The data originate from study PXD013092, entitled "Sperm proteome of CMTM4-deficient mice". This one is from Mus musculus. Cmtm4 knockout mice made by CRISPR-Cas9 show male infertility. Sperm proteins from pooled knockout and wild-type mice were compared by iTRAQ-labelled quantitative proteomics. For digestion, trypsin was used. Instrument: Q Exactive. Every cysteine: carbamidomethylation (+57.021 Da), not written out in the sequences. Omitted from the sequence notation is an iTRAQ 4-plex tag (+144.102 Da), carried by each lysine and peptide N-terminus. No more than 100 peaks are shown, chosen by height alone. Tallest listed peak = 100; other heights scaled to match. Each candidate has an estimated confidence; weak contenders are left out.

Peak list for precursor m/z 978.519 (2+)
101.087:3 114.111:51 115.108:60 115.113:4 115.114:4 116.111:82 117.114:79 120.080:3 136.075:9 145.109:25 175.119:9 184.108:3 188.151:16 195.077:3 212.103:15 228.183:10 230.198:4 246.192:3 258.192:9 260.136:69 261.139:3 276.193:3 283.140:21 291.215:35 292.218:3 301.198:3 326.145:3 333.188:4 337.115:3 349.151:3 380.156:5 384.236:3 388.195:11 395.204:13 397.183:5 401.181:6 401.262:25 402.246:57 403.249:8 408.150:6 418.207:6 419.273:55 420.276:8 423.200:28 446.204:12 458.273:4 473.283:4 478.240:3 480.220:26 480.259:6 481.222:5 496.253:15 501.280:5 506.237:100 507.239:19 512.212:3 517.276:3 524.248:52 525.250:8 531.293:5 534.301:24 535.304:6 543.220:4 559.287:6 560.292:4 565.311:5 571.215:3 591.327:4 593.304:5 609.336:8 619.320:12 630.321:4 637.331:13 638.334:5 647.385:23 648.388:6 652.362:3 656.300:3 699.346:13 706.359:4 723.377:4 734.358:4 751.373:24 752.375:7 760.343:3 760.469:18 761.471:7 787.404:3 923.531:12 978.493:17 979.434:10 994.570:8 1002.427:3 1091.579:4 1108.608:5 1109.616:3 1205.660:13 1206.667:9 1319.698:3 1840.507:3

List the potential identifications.
DYTINPNAYLLDQK - 0.99

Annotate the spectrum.
* 114.111 = reporter ion
* 115.108 = reporter ion
* 115.113 = reporter ion
* 115.114 = reporter ion
* 116.111 = reporter ion
* 117.114 = reporter ion
* 136.075 = imm Y
* 145.109 = cleaved tag
* 184.108 = int(NP-CO)
* 212.103 = int(NP)
* 260.136 = b1+
* 261.139 = b1+ iso1
* 283.140 = int(PNA)
* 291.215 = y1+
* 292.218 = y1+ iso1
* 326.145 = int(NPN)
* 349.151 = int(NAY)
* 395.204 = a2+
* 397.183 = int(NPNA)
* 401.262 = y2-H2O+
* 402.246 = y2-NH3+
* 403.249 = y2-NH3+ iso1
* 419.273 = y2+
* 420.276 = y2+ iso1
* 423.200 = b2+
* 446.204 = int(PNAY)
* 496.253 = a3+
* 506.237 = b3-H2O+
* 507.239 = b3-H2O+ iso1
* 517.276 = y3-NH3+
* 524.248 = b3+
* 525.250 = b3+ iso1
* 534.301 = y3+
* 535.304 = y3+ iso1
* 559.287 = int(PNAYL)
* 560.292 = int(PNAYL) iso1
* 609.336 = a4+
* 619.320 = b4-H2O+
* 637.331 = b4+
* 638.334 = b4+ iso1
* 647.385 = y4+
* 648.388 = y4+ iso1
* 723.377 = a5+
* 751.373 = b5+
* 752.375 = b5+ iso1
* 760.469 = y5+
* 761.471 = y5+ iso1
* 923.531 = y6+
* 994.570 = y7+
* 1091.579 = y8-NH3+
* 1108.608 = y8+
* 1109.616 = y8+ iso1
* 1205.660 = y9+
* 1206.667 = y9+ iso1
* 1319.698 = y10+

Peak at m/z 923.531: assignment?
The signal at m/z 923.531 corresponds to y6+, namely the last 6 residues (YLLDQK), charge 1+.

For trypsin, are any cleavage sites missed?
It has none.

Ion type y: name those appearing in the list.
y1, y2, y3, y4, y5, y6, y7, y8, y9 and y10.